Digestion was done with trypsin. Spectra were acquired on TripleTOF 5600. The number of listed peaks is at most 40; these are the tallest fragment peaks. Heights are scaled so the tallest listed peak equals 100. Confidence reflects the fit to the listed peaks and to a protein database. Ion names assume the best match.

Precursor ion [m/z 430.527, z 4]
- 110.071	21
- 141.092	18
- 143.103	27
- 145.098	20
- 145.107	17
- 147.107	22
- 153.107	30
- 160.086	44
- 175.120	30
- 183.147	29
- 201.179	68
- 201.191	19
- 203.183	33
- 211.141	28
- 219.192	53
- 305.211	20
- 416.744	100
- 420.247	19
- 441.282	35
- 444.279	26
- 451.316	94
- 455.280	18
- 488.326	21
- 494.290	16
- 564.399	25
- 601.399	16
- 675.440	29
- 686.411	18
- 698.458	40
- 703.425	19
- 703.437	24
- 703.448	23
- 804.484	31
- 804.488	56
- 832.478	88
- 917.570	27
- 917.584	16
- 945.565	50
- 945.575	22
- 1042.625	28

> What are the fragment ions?
y1 451.32; y2 564.40; b3 703.44; b4 832.48; b4^2 416.74; b5 945.57; b3-NH3 686.41; a3 675.44; a4 804.48; a5 917.57; tag ion 305.21

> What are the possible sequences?
(itraq8)-RLEEIPLIK(itraq8)
Certainty: 99%

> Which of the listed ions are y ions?
y1 and y2.